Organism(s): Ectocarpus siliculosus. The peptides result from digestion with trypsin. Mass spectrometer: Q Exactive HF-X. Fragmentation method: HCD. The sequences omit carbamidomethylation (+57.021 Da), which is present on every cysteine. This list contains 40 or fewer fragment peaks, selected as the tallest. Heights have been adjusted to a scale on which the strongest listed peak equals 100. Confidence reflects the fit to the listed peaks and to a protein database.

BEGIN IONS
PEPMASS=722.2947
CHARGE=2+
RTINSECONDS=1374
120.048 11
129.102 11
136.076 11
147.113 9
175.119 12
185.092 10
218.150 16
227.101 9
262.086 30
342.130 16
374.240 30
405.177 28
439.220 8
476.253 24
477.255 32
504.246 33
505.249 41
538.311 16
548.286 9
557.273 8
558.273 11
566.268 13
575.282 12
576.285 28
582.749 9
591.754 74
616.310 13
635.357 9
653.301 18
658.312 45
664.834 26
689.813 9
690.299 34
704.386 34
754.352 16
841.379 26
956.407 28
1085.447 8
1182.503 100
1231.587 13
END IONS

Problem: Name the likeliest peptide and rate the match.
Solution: GGM[Oxidation]PEDSTSGGGGYR
Match confidence: very high, 99%

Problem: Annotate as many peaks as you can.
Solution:
m/z 136.076: Imm-Y
m/z 175.119: y1
m/z 262.086: b3
m/z 342.130: int(PED)
m/z 566.268: y6
m/z 582.749: y12-H2O 2+
m/z 591.754: y12 2+
m/z 653.301: y7
m/z 690.299: p-CH4SO 2+
m/z 754.352: y8
m/z 841.379: y9
m/z 956.407: y10
m/z 1085.447: y11
m/z 1182.503: y12

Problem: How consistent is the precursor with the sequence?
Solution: The mass error is +1.1 ppm, as the calculated m/z is 722.2939.

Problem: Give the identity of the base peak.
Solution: mz=1182.503; ion=y12; description=the last 12 residues (PEDSTSGGGGYR), charge 1+

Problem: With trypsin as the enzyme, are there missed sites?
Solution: No.